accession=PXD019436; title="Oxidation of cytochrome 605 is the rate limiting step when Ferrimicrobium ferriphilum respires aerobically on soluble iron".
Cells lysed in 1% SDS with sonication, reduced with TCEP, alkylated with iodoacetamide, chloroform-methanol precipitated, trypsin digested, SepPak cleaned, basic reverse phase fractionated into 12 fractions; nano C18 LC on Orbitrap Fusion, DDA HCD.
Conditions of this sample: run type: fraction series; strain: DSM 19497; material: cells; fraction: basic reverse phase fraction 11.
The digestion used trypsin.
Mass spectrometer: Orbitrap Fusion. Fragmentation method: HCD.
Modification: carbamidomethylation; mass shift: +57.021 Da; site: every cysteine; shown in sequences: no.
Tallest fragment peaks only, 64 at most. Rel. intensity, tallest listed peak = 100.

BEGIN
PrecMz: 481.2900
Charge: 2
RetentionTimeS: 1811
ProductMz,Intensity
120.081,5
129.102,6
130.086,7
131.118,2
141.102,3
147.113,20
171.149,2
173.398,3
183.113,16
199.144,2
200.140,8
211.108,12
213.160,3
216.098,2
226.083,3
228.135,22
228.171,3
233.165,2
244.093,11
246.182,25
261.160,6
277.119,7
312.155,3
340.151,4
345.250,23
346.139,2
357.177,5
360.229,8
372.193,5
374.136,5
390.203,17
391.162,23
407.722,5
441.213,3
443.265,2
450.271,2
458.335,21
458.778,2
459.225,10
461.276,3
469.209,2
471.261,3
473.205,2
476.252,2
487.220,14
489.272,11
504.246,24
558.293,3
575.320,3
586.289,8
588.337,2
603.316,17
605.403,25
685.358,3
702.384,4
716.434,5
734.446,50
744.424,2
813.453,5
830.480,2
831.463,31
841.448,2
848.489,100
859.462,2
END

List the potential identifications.
INEFLVVK
Confidence: firm

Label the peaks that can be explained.
mz,ion
147.113,y1 +K
246.182,y2 +V
345.250,y3 +V
458.335,y4 +L
605.403,y5 +F
734.446,y6 +E
848.489,y7 +N
228.135,b2 +IN
357.177,b3 +E
504.246,b4 +F
129.102,y1-H2O
130.086,y1-NH3
228.171,y2-H2O
716.434,y6-H2O
830.480,y7-H2O
831.463,y7-NH3
211.108,b2-NH3
340.151,b3-NH3
487.220,b4-NH3
200.140,a2
476.252,a4
171.149,internal VV-CO
199.144,internal VV
213.160,internal LV
216.098,internal NE-CO
226.083,internal NE-H2O
233.165,internal FL-CO
244.093,internal NE
261.160,internal FL
277.119,internal EF
360.229,internal FLV
372.193,internal EFL-H2O
390.203,internal EFL
391.162,internal NEF
489.272,internal EFLV
120.081,imm. F

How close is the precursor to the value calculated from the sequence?
That is an error of +1.1 ppm, since the calculated m/z is 481.2895.

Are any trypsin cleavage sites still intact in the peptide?
There are none.

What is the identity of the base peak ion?
The ion observed at m/z 848.489 is y7. It represents the last 7 residues (NEFLVVK), charge 1+.

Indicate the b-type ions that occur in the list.
b2, b3 and b4.